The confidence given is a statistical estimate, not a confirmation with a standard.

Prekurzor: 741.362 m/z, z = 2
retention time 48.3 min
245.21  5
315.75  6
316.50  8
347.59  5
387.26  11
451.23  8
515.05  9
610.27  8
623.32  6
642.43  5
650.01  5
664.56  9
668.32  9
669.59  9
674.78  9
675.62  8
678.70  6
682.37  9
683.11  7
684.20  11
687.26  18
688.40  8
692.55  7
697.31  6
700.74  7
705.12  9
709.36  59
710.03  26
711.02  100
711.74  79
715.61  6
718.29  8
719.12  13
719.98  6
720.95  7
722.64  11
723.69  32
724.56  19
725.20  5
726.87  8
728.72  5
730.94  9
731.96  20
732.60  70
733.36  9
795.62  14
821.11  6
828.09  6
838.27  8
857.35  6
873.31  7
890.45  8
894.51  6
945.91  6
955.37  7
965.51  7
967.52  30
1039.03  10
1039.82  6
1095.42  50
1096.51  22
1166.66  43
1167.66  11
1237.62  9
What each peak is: [(664.56, "y6"), (795.62, "y7"), (967.52, "y9"), (1095.42, "y11"), (1166.66, "y12"), (1237.62, "y13"), (245.21, "b2"), (387.26, "b4"), (515.05, "b6"), (687.26, "b8"), (965.51, "b10"), (732.60, "precursor-H2O 2+"), (688.40, "b8 13C"), (1096.51, "y11 13C"), (1167.66, "y12 13C")]
Best match: M[+15.9949]PAAGAGDMFVATVK (confident)
Modified residues: oxidation on M1 | Elemental formula: C64H104N16O20S2 | Share of listed intensity explained: 33% | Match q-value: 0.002 | Residues whose order the peaks leave open: M1-P2, G5-A6, G7-D8, V11-K15

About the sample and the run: Taxon: Magallana gigas. Sample conditions: material: gill mitochondria. Enzymatic digestion was performed using trypsin. The method of fragmentation was CID. Low-resolution MS/MS; allow 0.5 m/z on fragment masses.